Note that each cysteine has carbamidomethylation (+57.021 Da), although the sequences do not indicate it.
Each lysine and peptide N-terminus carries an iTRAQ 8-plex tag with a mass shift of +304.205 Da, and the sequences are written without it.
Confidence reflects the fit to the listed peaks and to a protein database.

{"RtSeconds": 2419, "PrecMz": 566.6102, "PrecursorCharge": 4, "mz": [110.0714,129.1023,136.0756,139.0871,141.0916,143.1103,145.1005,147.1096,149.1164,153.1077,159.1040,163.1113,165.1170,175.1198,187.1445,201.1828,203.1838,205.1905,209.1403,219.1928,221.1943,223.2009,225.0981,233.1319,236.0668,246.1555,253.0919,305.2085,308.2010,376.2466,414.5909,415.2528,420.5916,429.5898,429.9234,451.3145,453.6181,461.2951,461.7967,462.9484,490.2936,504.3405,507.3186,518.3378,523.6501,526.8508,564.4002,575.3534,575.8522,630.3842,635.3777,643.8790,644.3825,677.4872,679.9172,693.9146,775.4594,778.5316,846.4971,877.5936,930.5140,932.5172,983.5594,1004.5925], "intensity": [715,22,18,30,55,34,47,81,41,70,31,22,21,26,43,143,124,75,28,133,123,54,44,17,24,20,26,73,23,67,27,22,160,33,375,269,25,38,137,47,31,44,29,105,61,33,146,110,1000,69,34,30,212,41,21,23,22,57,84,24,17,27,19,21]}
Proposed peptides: {"ANKLDHVVTIIK": "secure"}
Modified residues: only the fixed ones
Precursor mass error: -3.3 ppm
Protein match: type I protein arginine methyltransferase (PRMT1, A0A8C2RUU1)
Protein positions: 114-125
Neutral mass: 2262.412 Da
What each peak is: imm H 110.0714 | internal DH-CO 225.0981 | internal DH 253.0919 | tag ion 305.2085 | b1 376.2466 | b6+++ 429.9234 | y1 451.3145 | b3++ 461.7967 | b7+++ 462.9484 | b2 490.2936 | b4++ 518.3378 | y2 564.4002 | b5++ 575.8522 | b6-H2O++ 635.3777 | b6++ 644.3825 | y3 677.4872 | b7++ 693.9146 | internal NKLD 775.4594 | y4 778.5316 | y5 877.5936

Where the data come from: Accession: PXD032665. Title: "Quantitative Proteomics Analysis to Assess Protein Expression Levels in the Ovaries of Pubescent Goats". organism=Capra hircus. Sample conditions: strain: Anhui white goat; material: ovary; itraq mix: prepubertal and pubertal ovaries. Proteins were digested with trypsin. The mass spectrometer used for acquisition was Q Exactive HF.